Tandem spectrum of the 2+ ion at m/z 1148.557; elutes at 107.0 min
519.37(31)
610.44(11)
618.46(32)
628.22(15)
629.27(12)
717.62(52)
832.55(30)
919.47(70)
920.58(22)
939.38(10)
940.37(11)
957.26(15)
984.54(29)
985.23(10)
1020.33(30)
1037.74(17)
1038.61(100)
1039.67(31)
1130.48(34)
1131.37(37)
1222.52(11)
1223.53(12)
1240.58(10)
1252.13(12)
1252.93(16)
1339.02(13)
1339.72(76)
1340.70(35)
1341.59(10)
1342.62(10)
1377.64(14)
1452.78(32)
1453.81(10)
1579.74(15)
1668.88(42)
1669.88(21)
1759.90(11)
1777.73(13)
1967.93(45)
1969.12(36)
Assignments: y9 1038.61 | y12 1339.72 | y13 1452.78 | y15 1668.88 | y18 1967.93 | y18++ 984.54 | y19++ 1020.33 | b6 628.22 | b9 957.26 | b9-H2O 939.38 | b9-NH3 940.37 | b12-H2O 1240.58 | y9 13C 1039.67 | y12 13C 1340.70 | y13 13C 1453.81 | y15 13C 1669.88 | y18 13C 1969.12
Interpretation: C[Carbamidomethyl]PAPSDSEISTILSDVVTNER[Label:13C(6)]
Assignment confidence: very likely
Chemical formula: C88[13C]6H156N26O38S
Theoretical neutral mass: 2295.0996 Da
Share of listed intensity explained: 52%
Backbone bonds with an ion: 6 of 20
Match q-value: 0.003
Order taken from the database: C1-P2, P4-D6, S7-E8, S10-I12, L13-R21

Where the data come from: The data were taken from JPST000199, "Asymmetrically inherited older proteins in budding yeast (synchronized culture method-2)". The material is from Saccharomyces cerevisiae. Sample details: run type: fraction series; material: daughter cells; time: one synchronized cell cycle from virgin G1 cells; fraction: 2. The digest was prepared with trypsin. The instrument in this experiment was LTQ Orbitrap. Expect fragment mass errors of up to 0.5 m/z.